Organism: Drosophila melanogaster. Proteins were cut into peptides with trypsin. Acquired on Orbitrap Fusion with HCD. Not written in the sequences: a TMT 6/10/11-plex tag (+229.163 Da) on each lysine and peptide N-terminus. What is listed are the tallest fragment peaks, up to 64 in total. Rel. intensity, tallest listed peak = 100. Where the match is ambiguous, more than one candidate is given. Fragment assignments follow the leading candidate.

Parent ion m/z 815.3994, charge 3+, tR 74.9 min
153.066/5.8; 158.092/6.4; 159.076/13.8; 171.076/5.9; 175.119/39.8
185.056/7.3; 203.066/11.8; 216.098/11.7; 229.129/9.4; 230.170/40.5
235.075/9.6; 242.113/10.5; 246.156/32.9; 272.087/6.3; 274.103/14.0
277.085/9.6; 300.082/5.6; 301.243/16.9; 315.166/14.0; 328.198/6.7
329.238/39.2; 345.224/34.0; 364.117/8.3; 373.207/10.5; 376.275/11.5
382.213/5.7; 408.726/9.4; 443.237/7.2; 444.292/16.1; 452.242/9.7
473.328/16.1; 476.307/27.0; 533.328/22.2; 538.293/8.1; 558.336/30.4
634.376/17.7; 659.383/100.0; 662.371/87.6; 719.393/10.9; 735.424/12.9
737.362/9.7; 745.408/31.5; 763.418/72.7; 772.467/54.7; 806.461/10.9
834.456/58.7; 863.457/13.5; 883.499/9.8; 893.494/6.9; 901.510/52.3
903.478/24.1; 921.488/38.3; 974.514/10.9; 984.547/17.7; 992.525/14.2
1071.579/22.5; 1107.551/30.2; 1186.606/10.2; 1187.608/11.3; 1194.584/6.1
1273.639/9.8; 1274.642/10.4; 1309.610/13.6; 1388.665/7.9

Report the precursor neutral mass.
The value is 2443.176 Da, the product of (m/z − 1.00728) and 3.

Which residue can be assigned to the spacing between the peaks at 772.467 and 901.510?
The spacing comes out at 129.043. That corresponds to glutamate (E), residue mass 129.043.

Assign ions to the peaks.
175.12 y1+; 246.16 y2+; 345.22 y3+; 444.29 y4+; 558.34 y5+; 659.38 y6+; 772.47 y7+; 901.51 y8+; 329.24 b1+; 476.31 b2+; 533.33 b3+; 662.37 b4+; 763.42 b5+; 834.46 b6+; 921.49 b7+; 992.53 b8+; 1107.55 b9+; 1194.58 b10+; 1309.61 b11+; 158.09 y1-NH3+; 229.13 y2-NH3+; 328.20 y3-NH3+; 883.50 y8-H2O+; 984.55 y9-CH4SO+; 1071.58 y10-CH4SO+; 1186.61 y11-CH4SO+; 1273.64 y12-CH4SO+; 1388.67 y13-CH4SO+; 745.41 b5-H2O+; 903.48 b7-H2O+; 974.51 b8-H2O+; 301.24 a1+; 634.38 a4+; 735.42 a5+; 806.46 a6+; 893.49 a7+; 159.08 internal AS; 185.06 internal DS-H2O; 203.07 internal DS; 216.10 internal TN; 235.08 internal SM(+15.99); 274.10 internal SAD; 277.09 internal M(+15.99)E; 315.17 internal TNV; 364.12 internal SM(+15.99)E; 230.17 intact tag; 1187.61 y11-CH4SO+ isotope; 1274.64 y12-CH4SO+ isotope

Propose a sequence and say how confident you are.
VFGETASADSDSM(+15.99)EITNVVAR (confidence 99%)